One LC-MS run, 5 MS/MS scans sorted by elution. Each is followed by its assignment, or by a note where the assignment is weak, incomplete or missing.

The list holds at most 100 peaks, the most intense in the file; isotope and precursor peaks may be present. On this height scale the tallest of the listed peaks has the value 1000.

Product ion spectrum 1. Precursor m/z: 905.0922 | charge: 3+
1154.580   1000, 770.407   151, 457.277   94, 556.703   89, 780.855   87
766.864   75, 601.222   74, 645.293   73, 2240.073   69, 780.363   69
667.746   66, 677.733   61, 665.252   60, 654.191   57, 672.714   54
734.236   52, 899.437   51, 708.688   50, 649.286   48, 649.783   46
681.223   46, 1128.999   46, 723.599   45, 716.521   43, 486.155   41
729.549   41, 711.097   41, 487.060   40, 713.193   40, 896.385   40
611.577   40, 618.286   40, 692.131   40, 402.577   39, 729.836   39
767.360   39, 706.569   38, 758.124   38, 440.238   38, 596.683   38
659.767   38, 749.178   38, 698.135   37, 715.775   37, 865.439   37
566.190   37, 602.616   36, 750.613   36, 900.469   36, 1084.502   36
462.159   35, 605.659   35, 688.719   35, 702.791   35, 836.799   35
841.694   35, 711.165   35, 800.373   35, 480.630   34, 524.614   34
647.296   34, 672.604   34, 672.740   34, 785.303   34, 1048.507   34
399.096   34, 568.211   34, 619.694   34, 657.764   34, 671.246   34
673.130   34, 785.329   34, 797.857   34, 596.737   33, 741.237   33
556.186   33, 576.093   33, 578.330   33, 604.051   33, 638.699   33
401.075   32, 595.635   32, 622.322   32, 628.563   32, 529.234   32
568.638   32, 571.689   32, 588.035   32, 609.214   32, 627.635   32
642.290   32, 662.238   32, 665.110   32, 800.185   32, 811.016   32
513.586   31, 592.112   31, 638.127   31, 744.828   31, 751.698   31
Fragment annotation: 457.277 (y5); 770.407 (y9); 1154.580 (y13); 1048.507 (y23 2+); 618.286 (b7); 744.828 (b16 2+); 780.363 (b17 2+ +A); 1128.999 (b25 2+); 529.234 (b6-H2O)
Suggested sequence: AFAEGAAKPEGSEGEGAPSAEGAGQPAAAK
Confidence in the match: 60%
Next best: -

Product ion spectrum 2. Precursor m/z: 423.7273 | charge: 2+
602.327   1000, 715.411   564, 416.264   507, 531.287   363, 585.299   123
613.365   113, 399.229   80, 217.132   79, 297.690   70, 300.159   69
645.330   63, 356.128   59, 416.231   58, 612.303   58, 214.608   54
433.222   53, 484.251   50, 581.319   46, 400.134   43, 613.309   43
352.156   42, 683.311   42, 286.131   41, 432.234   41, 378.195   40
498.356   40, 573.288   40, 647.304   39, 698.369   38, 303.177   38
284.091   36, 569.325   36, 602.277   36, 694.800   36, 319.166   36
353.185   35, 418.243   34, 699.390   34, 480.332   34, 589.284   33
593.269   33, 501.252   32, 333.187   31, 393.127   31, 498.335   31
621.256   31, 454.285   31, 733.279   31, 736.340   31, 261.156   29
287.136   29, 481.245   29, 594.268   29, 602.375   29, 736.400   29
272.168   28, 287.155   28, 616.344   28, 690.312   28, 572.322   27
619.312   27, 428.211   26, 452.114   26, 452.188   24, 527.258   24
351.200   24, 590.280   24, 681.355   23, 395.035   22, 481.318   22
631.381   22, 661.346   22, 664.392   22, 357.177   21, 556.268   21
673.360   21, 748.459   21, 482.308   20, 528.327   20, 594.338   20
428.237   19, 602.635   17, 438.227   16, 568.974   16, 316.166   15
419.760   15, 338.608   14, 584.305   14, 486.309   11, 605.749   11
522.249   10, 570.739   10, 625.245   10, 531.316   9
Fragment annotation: 303.177 (y3 +GAR); 416.264 (y4 +I); 531.287 (y5 +D); 602.327 (y6 +A); 715.411 (y7 +L); 316.166 (b3 +MLA); 399.229 (y4-NH3); 584.305 (y6-H2O); 585.299 (y6-NH3); 357.177 (ADIG internal)
Suggested sequence: MLADIGAR
Confidence in the match: 99%
Next best: -
Modified residues: none
Monoisotopic mass: 845.4429 Da
Residues whose order the peaks leave open: G6-R8

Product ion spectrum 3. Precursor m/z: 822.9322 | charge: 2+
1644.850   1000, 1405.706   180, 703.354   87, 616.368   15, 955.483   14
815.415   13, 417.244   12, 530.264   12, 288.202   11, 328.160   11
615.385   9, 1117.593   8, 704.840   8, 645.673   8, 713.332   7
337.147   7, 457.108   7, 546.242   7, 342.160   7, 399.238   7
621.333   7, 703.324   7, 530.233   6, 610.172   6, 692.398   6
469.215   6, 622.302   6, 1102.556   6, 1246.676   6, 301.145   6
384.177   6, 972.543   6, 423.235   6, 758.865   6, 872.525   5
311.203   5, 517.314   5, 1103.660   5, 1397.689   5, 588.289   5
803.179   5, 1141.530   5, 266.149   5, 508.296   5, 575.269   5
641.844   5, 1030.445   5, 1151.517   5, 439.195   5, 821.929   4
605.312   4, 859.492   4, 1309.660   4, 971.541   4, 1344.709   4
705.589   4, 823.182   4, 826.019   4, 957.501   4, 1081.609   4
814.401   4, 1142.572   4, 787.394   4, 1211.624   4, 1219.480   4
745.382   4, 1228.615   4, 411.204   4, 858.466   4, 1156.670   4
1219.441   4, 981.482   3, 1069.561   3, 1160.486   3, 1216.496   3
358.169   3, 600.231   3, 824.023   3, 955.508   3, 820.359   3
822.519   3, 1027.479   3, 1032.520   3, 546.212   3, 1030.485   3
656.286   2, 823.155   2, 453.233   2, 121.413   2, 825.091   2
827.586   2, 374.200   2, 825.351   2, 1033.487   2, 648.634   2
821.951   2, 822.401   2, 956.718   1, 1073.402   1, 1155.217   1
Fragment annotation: 288.202 (y2 +LR); 417.244 (y3 +E); 615.385 (y5 +VV); 858.466 (y7 +QD); 971.541 (y8 +L); 1344.709 (y12); 301.145 (b3 +KGD); 546.242 (b6 +TSG); 787.394 (b8 +QL); 1030.485 (b10 +QD); 1228.615 (b12 +VV); 399.238 (y3-H2O); 1081.609 (y9-H2O); 1644.850 (prec)
Suggested sequence: KGDTSGQLQDVVELR
Confidence in the match: 60%
Next best: -
Probably co-isolated: AGLPPANAPNLTPEER/2 at m/z 823.93, with 621.333 (b7); 955.483 (y8); 1117.593 (b12); 1405.706 (y13)

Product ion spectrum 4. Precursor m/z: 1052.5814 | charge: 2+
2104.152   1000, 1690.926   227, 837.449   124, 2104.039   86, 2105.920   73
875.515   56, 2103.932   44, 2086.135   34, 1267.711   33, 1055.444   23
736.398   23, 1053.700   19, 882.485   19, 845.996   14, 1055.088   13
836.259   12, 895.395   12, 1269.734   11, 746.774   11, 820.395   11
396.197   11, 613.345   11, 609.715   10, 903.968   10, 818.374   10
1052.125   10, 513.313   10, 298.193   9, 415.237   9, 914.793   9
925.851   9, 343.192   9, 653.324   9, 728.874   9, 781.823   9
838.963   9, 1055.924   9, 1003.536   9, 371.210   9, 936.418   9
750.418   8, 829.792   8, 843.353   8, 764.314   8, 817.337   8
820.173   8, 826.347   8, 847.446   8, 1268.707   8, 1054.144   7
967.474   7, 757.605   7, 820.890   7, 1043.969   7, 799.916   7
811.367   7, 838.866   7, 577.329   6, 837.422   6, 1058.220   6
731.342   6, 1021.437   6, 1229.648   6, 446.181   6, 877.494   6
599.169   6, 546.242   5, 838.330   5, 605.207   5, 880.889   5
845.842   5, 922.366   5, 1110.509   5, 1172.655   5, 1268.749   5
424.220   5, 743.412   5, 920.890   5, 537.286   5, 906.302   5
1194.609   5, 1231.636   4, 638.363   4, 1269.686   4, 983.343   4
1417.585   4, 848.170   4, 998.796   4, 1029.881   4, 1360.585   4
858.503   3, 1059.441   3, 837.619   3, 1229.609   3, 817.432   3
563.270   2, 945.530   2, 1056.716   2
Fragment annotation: 513.313 (y4); 875.515 (y8); 1267.711 (y12); 1690.926 (y16); 945.530 (y19 2+ +GAA); 343.192 (b4); 736.398 (b8); 837.449 (b9 +T); 1229.648 (b13); 577.329 (y11-NH3 2+); 2104.152 (prec); 424.220 (PPQT internal); 1268.707 (y12 isotope)
Suggested sequence: LTGAAPPQTPPPTPPPAPLQR
Confidence in the match: 60%
Next best: -

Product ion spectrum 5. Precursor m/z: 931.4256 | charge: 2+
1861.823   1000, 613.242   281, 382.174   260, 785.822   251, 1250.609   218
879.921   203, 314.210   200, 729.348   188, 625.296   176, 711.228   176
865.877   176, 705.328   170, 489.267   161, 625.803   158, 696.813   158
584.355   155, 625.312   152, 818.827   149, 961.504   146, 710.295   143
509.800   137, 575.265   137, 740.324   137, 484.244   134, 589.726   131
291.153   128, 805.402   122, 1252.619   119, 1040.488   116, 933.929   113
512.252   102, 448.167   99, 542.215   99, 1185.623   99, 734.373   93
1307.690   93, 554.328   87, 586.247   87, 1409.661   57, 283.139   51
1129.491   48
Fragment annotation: 734.373 (y6); 805.402 (y7 +A); 625.312 (y11 2+); 1409.661 (y12 +C[Carbamidomethyl]); 705.328 (y12 2+); 382.174 (b3 +FYA); 613.242 (b5 +AC[Carbamidomethyl]); 710.295 (b6 +P); 696.813 (y12-NH3 2+); 283.139 (a2)
Suggested sequence: FYAAC[Carbamidomethyl]PIM[Oxidation]SADTETLR
Confidence in the match: 90%
Next best: -
Modified residues: carbamidomethylation on C5 and oxidation on M8
Monoisotopic mass: 1860.8386 Da
Residues whose order the peaks leave open: F1-A3, I7-S9, D11-R16

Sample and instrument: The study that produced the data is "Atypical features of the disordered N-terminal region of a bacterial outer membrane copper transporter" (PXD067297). Sample organism: Caulobacter vibrioides NA1000. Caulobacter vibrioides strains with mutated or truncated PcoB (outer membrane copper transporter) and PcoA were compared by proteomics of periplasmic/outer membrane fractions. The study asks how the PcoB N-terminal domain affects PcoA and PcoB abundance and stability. Sample details: strain: NA1000; medium: PYE. Proteolysis was carried out with trypsin. Instrument | timsTOF Pro.